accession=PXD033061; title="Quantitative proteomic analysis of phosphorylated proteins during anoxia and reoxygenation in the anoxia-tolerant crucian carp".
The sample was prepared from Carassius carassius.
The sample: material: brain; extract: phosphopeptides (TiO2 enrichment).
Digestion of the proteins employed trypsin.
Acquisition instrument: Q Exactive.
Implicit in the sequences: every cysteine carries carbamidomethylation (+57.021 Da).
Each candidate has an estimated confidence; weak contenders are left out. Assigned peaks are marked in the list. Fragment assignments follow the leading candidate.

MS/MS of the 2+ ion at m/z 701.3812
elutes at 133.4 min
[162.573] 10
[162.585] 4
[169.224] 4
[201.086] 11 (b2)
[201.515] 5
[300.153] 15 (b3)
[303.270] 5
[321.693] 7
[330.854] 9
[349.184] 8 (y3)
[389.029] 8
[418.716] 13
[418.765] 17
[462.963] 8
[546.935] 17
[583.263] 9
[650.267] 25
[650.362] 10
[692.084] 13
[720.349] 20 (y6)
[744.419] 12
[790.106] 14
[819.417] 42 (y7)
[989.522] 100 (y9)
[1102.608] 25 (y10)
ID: EAVLGLVEELSSR
Chance of being right: 99%
Runners-up: n/a
Mods: none
Formula: C60H104N16O22
Theoretical neutral mass: 1400.7511 Da
Precursor mass error: -2.3 ppm
Share of listed intensity explained: 54%
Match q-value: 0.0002
Residues the ladder does not order: E1-A2, G5-L6, E8-L10, S11-R13